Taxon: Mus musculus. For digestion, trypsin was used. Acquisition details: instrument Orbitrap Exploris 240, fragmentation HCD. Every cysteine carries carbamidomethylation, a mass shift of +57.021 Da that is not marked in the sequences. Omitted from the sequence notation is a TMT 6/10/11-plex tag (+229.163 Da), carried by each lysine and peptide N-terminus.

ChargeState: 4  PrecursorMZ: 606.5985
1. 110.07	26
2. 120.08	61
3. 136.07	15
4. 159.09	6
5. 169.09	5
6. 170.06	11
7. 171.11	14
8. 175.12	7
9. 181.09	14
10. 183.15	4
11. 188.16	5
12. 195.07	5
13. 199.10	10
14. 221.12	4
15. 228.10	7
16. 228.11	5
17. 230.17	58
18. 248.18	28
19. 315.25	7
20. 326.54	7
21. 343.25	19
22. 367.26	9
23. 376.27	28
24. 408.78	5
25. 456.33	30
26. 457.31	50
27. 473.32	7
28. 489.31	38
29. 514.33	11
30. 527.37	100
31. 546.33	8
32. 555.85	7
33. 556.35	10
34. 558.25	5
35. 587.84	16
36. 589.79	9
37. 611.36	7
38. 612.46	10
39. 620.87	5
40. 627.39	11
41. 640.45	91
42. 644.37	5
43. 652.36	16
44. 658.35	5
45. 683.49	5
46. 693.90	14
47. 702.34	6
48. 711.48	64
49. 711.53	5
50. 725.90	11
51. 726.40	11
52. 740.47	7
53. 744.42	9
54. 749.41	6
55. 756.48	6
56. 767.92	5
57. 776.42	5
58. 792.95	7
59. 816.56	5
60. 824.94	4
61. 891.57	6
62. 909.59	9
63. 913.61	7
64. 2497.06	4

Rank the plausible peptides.
ILALAPTFEM[+15.9949]NPM[+15.9949]KK (99%)

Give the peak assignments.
{"immonium F": 120.08, "internal AP": 169.09, "internal PT-CO": 171.11, "internal PT-H2O": 181.09, "internal PT": 199.10, "whole tag": 230.17, "a1+": 315.25, "y4+++": 326.54, "b1+": 343.25, "y2++": 367.26, "y1+": 376.27, "b2+": 456.33, "y4-CH4SO++": 457.31, "y4++": 489.31, "y5-CH4SO++": 514.33, "b3+": 527.37, "y5++": 546.33, "a4+": 612.46, "b4+": 640.45, "a5+": 683.49, "b5+": 711.48, "y3-CH4SO+": 816.56, "b7-H2O+": 891.57, "b7+": 909.59, "y4-CH4SO+": 913.61}

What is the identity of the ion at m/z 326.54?
The ion y4+++ gives the peak at m/z 326.54; it corresponds to the last 4 residues (PMKK), charge 3+.

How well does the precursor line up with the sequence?
Compared with the calculated m/z (606.6057), the error amounts to -11.8 ppm.

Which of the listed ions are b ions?
b1, b2, b3, b4, b5 and b7.

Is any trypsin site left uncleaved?
Yes, 1: after K14.